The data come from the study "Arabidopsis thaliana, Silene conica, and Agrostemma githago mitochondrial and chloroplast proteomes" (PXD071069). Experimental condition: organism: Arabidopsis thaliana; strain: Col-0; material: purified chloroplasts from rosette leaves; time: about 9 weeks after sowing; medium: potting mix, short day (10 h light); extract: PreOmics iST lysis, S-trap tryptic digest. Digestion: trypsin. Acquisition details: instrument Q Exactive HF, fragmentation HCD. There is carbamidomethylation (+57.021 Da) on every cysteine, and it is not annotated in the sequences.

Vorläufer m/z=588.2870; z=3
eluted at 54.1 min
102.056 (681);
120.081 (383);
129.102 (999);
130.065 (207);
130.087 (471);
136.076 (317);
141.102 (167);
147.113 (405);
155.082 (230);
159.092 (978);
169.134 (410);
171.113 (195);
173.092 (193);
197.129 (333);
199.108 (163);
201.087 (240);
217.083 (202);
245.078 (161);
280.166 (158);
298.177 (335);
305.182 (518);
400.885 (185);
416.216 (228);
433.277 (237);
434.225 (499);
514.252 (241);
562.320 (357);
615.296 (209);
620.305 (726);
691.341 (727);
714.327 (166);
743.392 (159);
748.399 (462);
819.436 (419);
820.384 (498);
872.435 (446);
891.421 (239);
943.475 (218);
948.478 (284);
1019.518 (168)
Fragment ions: y1 at 147.113, y3 at 305.182, y4 at 434.225, y5 at 620.305, y6 at 691.341, y7 at 820.384, y8 at 891.421, b7 at 743.392, b8 at 872.435, b9 at 943.475, y1-H2O at 129.102, y1-NH3 at 130.087, y4-H2O at 416.216, internal-PV-CO at 169.134, internal-TP-CO at 171.113, internal-EA-CO at 173.092, internal-PV at 197.129, internal-TP at 199.108, internal-EA at 201.087, internal-TD at 217.083, internal-DE at 245.078, internal-TPV-H2O at 280.166, internal-TPV at 298.177, internal-PVTTD at 514.252, imm. E at 102.056, imm. W at 159.092
Candidate peptides:
- KTPVTTDEAEAWESAK, probability 90%
Elemental formula: C76H119N19O29
Monoisotopic mass: 1761.8421 Da
Explained intensity: 73%
Bonds covered: 8 of 15
Residues whose order the peaks leave open: K1-D7, S14-A15